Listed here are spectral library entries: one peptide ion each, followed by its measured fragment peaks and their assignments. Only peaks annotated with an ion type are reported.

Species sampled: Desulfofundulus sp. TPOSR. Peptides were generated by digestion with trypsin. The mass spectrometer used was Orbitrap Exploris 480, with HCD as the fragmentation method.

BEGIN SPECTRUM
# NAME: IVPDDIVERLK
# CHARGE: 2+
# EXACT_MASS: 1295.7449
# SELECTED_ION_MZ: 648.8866
> mz[129.103]=3 y1-H2O
> mz[185.094]=2 int(PD-CO)
> mz[185.166]=17 a2
> mz[213.088]=4 int(PD)
> mz[213.161]=6 b2
> mz[328.115]=7 int(PDD)
> mz[416.300]=3 y3
> mz[436.767]=3 y7(2+)
> mz[441.201]=3 int(PDDI)
> mz[494.280]=2 y8(2+)
> mz[533.801]=4 y9-H2O(2+)
> mz[542.806]=100 y9(2+)
> mz[545.345]=5 y4
> mz[592.339]=6 y10(2+)
> mz[644.412]=9 y5
> mz[757.497]=5 y6
> mz[872.527]=9 y7
> mz[987.555]=11 y8
> mz[1066.593]=2 y9-H2O
> mz[1084.607]=33 y9
END SPECTRUM
Match confidence: 99%

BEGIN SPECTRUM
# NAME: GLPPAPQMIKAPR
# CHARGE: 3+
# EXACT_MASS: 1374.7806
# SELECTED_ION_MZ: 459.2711
> mz[101.072]=10 Q immonium
> mz[104.054]=8 M immonium
> mz[143.119]=42 a2
> mz[153.103]=6 b2-H2O
> mz[171.114]=59 b2
> mz[175.120]=12 y1
> mz[343.211]=13 y3
> mz[370.218]=16 y10(3+)
> mz[402.568]=95 y11(3+)
> mz[470.776]=100 y8(2+)
> mz[491.263]=12 int(PPAPQ)
> mz[506.296]=24 y9(2+)
> mz[554.822]=56 y10(2+)
> mz[584.389]=10 y5
> mz[603.348]=58 y11(2+)
> mz[622.307]=12 int(PPAPQM)
> mz[715.427]=13 y6
> mz[940.547]=21 y8
> mz[1011.581]=6 y9
END SPECTRUM
Match confidence: 99%